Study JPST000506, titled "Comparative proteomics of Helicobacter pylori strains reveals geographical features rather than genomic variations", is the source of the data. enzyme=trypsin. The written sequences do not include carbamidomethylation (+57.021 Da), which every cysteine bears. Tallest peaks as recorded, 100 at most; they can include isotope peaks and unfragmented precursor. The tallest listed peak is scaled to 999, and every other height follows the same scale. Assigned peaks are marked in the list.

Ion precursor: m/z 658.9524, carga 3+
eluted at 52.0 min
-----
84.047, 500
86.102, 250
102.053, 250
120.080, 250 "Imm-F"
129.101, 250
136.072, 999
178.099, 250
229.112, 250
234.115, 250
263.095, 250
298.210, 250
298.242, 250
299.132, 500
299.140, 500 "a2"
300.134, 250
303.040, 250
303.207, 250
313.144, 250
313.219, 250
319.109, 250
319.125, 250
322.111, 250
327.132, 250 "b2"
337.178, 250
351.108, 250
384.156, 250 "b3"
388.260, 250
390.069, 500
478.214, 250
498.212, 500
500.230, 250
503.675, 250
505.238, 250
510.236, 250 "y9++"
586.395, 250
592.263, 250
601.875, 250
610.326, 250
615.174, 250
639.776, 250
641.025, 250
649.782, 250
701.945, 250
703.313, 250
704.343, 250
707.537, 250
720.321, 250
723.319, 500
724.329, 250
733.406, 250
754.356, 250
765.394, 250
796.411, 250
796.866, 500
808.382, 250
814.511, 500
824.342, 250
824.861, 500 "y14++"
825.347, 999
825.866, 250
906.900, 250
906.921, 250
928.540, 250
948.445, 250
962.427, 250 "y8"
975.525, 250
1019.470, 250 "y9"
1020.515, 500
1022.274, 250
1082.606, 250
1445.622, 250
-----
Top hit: YYGFFDYGHTNFSNSR
Certainty: 90%
Lower-ranked matches: none
Modified residues: none; Calculated mass: 1973.8333 Da; Bond coverage: 4 of 15; Observed mass: 1973.835 Da; Order not fixed by the main ion series: F4-Y7, H9-R16